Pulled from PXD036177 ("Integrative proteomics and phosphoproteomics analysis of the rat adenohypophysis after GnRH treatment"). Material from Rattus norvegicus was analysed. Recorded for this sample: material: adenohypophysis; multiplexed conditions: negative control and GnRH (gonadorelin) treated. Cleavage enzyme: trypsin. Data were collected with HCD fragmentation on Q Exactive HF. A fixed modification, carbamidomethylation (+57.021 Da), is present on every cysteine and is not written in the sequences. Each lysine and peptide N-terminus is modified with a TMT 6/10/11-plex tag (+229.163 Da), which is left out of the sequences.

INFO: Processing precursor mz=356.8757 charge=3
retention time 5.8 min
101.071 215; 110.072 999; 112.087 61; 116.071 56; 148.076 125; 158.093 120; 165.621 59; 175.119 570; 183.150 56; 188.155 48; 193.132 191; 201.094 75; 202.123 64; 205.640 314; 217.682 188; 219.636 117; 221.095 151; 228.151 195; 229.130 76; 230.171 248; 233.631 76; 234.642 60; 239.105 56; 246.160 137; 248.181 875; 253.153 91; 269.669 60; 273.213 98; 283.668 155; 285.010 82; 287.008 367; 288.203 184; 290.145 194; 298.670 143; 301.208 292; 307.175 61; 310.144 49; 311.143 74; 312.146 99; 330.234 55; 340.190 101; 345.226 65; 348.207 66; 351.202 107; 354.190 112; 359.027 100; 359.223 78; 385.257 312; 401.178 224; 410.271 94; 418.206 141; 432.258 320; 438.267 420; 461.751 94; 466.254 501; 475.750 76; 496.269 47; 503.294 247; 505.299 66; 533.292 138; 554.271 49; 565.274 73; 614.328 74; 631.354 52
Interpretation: AHQASVAR
How sure: high
Calculated monoisotopic mass: 1067.6039 Da; Mass error: +1.3 ppm; Matched intensity: 43%; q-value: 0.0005; Source protein: Tripeptidyl-peptidase 1 (Tpp1, Q9EQV6); Location: 252-259; Neutral mass: 1067.605 Da; Specificity: one end was not made by the enzyme
Fragment assignments:
- immonium H, 110.07
- y1, 175.12
- b2, 438.27
- y4, 432.26
- b1, 301.21
- cleaved tag, 230.17
- y5, 503.29
- immonium Q, 101.07
- b3++, 283.67
- y2, 246.16
- y1-NH3, 158.09
- b2++, 219.64
- b5-NH3++, 354.19
- parent-NH3+++, 351.20
- a1, 273.21
- a2, 410.27
- y2-NH3, 229.13
- y6-NH3, 614.33
- y3, 345.23
- immonium R-NH3, 112.09
- y6-H2O++, 307.18
- y6, 631.35